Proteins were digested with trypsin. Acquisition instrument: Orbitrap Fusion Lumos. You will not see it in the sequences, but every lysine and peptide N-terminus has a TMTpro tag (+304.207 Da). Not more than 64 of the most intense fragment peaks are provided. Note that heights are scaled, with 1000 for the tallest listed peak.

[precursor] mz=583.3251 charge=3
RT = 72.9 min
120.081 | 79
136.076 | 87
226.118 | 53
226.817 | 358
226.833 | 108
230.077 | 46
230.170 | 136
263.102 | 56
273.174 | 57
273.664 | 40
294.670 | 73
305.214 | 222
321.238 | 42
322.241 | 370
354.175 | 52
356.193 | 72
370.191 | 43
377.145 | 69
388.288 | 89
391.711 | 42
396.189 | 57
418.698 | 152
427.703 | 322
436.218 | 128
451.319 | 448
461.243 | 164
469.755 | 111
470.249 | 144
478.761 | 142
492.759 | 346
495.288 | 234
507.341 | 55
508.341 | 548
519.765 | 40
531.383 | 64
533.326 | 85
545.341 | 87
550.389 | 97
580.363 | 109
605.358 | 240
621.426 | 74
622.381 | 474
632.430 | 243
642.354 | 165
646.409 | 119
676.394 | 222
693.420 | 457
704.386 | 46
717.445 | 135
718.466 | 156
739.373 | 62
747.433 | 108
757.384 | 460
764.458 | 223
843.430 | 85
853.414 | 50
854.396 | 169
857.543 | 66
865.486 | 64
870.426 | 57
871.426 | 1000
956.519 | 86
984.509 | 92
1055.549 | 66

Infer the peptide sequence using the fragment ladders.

With a charge of 3+, the precursor at m/z 583.3251 amounts to 1746.953 Da as a neutral molecule.

In the y series, reading runs from the C-terminus and begins at water plus a proton (19.018):
y1 451.319: +432.301 = K(+304.21)
y2 508.341: +57.022 = G
y3 622.381: +114.040 = N
y4 693.420: +71.039 = A
y5 764.458: +71.038 = A
From the last y ion to the intact peptide (MH+): 983.50 = an open gap

Stepping through the b ions from the N-terminus, beginning from a proton (1.007):
b1 495.288: +494.281 = W(+3.99) with the terminal +304.21
b2 642.354: +147.066 = F
b3 757.384: +115.030 = D
b4 871.426: +114.042 = N
b5 984.509: +113.083 = L/I
b6 1055.549: +71.040 = A

The sequence assigned to this spectrum is W(kyn)FDNLAANGK, and its computed mass is 1746.955 Da. Telling L from I takes more than these masses.

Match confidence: fairly confident
Matched peaks: b4+ at 871.426; y2+ at 508.341; y3+ at 622.381; b3+ at 757.384; y4+ at 693.420; y1+ at 451.319; y3-NH3+ at 605.358; b1+ at 495.288; y5+ at 764.458; intact tag at 305.214; y4-NH3+ at 676.394; b4-NH3+ at 854.396; b2+ at 642.354; y5-NH3+ at 747.433; b5+ at 984.509; a5+ at 956.519; a4+ at 843.430; F immonium at 120.081; int(FDN) at 377.145; b6+ at 1055.549; b3-H2O+ at 739.373; int(FD) at 263.102; b4-H2O+ at 853.414; int(DN) at 230.077